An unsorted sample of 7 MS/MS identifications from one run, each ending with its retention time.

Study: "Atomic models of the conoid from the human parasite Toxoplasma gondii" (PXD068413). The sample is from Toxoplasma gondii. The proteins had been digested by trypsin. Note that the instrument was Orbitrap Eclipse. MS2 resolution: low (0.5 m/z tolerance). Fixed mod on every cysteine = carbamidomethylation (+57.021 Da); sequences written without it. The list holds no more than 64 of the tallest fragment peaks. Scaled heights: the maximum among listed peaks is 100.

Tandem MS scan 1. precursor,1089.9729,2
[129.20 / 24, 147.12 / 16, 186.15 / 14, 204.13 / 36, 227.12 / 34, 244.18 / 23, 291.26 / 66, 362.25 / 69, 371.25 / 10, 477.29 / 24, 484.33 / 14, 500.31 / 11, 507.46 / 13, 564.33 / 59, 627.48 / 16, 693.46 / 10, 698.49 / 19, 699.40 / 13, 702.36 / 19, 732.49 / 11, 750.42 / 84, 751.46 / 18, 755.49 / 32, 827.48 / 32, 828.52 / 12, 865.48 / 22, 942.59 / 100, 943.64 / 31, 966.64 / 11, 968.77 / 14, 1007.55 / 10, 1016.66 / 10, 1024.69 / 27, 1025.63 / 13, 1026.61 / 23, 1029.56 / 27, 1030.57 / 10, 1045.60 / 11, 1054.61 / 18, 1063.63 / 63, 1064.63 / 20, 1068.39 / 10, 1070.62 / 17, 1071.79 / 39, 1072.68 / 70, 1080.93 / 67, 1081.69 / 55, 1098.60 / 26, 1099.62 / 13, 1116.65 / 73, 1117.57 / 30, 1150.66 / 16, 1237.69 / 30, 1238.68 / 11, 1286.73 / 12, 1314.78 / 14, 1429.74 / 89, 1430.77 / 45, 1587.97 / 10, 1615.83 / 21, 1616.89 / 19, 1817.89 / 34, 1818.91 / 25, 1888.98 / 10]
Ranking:
#1 SRPNATAEDSSPTDGESDASGK, 99%
Annotated peaks:
y1-H2O: 129.20
y1: 147.12
y2-H2O: 186.15
y2: 204.13
b2-NH3: 227.12
b2: 244.18
y3: 291.26
y4: 362.25
y5: 477.29
y6: 564.33
b6: 627.48
y7: 693.46
b7: 698.49
y8-H2O or y15-H2O++: 732.49
y8: 750.42
y8 isotope: 751.46
b8: 827.48
b8 isotope: 828.52
y9: 865.48
b9: 942.59
b9 isotope: 943.64
y10: 966.64
y20++: 968.77
b10: 1029.56
b10 isotope: 1030.57
y11-H2O: 1045.60
y11: 1063.63
y11 isotope: 1064.63
parent-H2O++: 1080.93
b11-H2O: 1098.60
b11-H2O isotope: 1099.62
b11: 1116.65
b11 isotope: 1117.57
y12: 1150.66
y13: 1237.69
y13 isotope: 1238.68
a13: 1286.73
b13: 1314.78
b14: 1429.74
b14 isotope: 1430.77
b16: 1615.83
b16 isotope: 1616.89
b18: 1817.89
b18 isotope: 1818.91
b19: 1888.98
RT: 13.7 min

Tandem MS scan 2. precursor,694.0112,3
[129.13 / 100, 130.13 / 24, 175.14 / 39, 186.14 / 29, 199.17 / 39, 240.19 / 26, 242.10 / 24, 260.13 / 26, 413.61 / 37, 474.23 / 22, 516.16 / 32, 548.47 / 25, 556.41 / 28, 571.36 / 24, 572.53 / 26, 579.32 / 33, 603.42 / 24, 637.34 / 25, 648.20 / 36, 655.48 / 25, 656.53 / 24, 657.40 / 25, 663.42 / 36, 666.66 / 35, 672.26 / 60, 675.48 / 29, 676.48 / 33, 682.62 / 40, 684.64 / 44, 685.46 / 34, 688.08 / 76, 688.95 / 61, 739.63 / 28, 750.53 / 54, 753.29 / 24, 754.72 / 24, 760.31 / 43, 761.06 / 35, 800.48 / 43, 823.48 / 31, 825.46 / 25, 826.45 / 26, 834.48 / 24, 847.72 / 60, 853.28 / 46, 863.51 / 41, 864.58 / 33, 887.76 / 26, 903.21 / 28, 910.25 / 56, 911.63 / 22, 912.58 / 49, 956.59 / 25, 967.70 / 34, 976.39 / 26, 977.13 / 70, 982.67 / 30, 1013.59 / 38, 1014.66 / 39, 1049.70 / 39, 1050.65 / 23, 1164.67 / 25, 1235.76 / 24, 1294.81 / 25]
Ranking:
#1 KEESEGGKADGELSDFLLR, 99%
Annotated peaks:
y1: 175.14
b2-H2O: 240.19
b4: 474.23
b10++: 516.16
y4: 548.47
b5: 603.42
y5: 663.42
y12++: 682.62
parent-H2O+++: 688.08
y14++: 739.63
y6: 750.53
y16++: 847.72
y7: 863.51
y17-H2O++: 903.21
y18++: 976.39
y9: 1049.70
y9 isotope: 1050.65
y10: 1164.67
y11: 1235.76
RT: 58.1 min

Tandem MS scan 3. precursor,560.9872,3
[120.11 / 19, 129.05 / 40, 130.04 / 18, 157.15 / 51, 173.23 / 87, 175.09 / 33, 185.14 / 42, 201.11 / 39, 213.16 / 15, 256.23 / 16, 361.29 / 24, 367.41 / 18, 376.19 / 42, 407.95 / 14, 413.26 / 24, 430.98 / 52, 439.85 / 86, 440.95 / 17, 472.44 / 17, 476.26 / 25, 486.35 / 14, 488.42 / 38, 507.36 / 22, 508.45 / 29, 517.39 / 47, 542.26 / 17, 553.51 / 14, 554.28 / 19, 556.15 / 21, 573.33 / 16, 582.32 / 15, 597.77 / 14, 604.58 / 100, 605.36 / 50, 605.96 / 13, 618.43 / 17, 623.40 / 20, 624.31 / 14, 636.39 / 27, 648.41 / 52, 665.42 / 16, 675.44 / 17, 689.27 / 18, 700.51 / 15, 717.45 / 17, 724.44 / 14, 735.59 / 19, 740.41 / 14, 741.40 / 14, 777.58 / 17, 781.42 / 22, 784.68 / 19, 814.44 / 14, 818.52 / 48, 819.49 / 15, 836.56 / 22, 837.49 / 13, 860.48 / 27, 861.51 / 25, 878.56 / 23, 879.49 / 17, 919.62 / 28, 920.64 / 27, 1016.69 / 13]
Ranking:
#1 LPAKPSAPTGLCSLLR, 99%
Annotated peaks:
y1-H2O: 157.15
y1: 175.09
y4: 488.42
b5: 507.36
b11++: 517.39
y12++: 636.39
y5: 648.41
b7: 665.42
y13++: 700.51
y15++: 784.68
y7: 818.52
y7 isotope: 819.49
y8: 919.62
y9 or b11-NH3: 1016.69
RT: 62.2 min

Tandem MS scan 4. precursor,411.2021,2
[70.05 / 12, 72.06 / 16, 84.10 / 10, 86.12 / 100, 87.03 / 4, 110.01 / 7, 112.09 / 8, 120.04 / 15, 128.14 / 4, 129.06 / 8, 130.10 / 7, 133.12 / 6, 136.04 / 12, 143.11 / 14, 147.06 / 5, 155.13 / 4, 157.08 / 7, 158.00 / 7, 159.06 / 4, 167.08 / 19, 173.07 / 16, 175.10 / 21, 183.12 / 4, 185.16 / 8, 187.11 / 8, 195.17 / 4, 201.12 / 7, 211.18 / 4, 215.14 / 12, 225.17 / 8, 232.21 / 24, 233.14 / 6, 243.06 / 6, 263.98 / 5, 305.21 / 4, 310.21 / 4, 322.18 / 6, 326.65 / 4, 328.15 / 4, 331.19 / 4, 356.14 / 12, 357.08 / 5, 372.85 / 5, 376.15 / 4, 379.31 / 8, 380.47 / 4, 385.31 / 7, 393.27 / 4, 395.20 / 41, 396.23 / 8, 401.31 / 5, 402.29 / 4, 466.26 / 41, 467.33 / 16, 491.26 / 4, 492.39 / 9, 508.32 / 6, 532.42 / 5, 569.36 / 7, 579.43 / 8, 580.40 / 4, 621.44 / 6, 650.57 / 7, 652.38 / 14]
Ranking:
#1 [-17.0265]-QMLAYGR, 99%
Annotated peaks:
a1: 84.10
imm. L/I: 86.12
b1: 112.09
imm. Y: 136.04
y1-H2O: 157.08
y1: 175.10
a2 or y2-NH3: 215.14
b2-H2O: 225.17
y2: 232.21
b2: 243.06
a3: 328.15
b3: 356.14
y3: 395.20
y3 isotope: 396.23
y4: 466.26
y4 isotope: 467.33
y5: 579.43
y5 isotope: 580.40
RT: 49.7 min

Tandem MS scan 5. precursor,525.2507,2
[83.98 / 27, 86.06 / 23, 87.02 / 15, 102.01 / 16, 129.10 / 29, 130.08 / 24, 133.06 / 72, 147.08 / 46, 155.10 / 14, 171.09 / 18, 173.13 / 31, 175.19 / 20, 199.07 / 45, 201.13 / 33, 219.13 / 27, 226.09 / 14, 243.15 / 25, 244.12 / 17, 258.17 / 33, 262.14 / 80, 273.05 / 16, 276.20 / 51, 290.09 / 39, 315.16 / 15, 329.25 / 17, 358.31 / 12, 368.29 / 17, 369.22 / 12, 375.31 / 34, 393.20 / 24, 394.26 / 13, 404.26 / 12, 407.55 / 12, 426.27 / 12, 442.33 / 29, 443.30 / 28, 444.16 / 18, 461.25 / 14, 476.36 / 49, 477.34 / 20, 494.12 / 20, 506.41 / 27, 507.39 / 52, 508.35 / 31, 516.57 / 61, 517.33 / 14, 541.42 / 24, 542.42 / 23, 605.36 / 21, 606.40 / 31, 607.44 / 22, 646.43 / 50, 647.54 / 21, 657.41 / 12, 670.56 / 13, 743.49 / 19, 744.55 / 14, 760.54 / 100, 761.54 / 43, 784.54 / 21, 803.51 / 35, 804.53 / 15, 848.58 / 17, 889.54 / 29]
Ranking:
#1 CENGLTVEK, 99%
Annotated peaks:
imm. L/I: 86.06
y1-H2O: 129.10
a1: 133.06
y1: 147.08
a2: 262.14
y2: 276.20
b2: 290.09
y3: 375.31
b3: 404.26
b4: 461.25
y4: 476.36
y4 isotope: 477.34
parent-H2O++: 516.57
y6: 646.43
y6 isotope: 647.54
b6-H2O: 657.41
y7-NH3: 743.49
y7: 760.54
y7 isotope: 761.54
y8: 889.54
RT: 16.2 min

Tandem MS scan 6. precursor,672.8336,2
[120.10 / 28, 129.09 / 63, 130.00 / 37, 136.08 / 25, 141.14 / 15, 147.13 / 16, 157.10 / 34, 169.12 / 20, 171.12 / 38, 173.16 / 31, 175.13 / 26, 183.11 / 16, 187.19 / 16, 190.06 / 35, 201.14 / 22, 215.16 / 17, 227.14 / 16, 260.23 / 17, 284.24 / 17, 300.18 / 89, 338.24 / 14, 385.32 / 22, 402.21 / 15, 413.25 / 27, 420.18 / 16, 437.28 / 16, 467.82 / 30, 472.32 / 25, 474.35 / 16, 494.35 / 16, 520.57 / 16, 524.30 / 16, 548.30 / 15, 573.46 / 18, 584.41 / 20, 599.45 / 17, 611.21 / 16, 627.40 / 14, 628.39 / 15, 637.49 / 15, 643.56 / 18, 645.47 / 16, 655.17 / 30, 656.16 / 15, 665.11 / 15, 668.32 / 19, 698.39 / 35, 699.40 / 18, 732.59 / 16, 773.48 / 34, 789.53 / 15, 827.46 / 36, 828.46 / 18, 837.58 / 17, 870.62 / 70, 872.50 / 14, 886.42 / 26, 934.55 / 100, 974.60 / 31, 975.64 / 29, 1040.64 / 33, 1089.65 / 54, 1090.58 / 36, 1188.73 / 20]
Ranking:
#1 GVVDFENFVYR, 99%
Annotated peaks:
imm. F: 120.10
a2: 129.09
imm. Y: 136.08
b2: 157.10
y1: 175.13
y2: 338.24
y3: 437.28
y4: 584.41
y5: 698.39
y5 isotope: 699.40
y6: 827.46
y6 isotope: 828.46
y7: 974.60
y8: 1089.65
y8 isotope: 1090.58
y9: 1188.73
RT: 80.6 min

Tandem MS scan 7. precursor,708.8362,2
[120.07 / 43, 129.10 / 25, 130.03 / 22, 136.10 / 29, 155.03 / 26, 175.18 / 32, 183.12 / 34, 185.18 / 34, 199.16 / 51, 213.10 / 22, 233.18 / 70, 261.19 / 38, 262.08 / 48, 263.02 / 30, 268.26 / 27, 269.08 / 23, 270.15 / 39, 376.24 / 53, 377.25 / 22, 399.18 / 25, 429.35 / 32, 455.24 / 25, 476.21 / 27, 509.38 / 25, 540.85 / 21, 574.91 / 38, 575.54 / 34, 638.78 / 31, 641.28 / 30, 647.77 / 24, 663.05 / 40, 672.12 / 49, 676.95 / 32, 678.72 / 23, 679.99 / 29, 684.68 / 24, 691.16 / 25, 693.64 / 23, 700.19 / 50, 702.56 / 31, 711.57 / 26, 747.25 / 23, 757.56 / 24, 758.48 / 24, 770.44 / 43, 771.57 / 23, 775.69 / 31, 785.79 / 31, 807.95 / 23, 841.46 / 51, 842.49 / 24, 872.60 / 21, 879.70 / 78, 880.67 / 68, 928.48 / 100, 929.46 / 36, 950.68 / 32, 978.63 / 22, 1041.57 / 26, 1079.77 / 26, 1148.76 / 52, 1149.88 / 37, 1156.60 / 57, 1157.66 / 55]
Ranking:
#1 IFDLSAETYDSR, 99%
Annotated peaks:
imm. F: 120.07
imm. Y: 136.10
y1: 175.18
a2: 233.18
b2: 261.19
y2: 262.08
b3: 376.24
y3: 377.25
y5: 641.28
parent-H2O++: 700.19
y6: 770.44
y6 isotope: 771.57
y7: 841.46
y7 isotope: 842.49
y8: 928.48
y8 isotope: 929.46
y9: 1041.57
y10: 1156.60
RT: 63.8 min